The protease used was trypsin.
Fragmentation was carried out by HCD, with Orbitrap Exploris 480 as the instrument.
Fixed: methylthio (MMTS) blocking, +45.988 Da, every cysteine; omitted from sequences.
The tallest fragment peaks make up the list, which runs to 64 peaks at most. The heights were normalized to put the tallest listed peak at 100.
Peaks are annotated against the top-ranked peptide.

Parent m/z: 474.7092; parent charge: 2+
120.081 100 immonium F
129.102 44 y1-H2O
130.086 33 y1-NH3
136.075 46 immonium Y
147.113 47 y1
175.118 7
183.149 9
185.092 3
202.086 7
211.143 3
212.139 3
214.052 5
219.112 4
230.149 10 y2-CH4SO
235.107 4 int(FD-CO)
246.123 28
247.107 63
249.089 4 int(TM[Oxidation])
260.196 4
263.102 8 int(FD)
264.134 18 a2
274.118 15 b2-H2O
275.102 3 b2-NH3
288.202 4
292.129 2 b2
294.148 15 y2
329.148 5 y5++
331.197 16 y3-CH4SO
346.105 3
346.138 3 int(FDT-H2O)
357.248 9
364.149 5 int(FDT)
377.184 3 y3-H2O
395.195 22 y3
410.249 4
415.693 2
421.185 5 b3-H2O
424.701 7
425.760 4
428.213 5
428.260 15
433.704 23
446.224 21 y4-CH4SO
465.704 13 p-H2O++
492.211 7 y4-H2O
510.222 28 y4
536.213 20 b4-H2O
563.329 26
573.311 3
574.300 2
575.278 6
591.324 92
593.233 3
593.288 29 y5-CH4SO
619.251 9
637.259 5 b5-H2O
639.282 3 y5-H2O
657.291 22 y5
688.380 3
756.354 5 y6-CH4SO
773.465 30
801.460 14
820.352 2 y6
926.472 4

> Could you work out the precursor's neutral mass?
The m/z less the proton mass (1.00728), all multiplied by 2, is 947.404 Da.

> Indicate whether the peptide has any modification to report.
Modified: yes (oxidation on M6).

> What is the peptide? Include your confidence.
QYFDTM[Oxidation]K (0.99)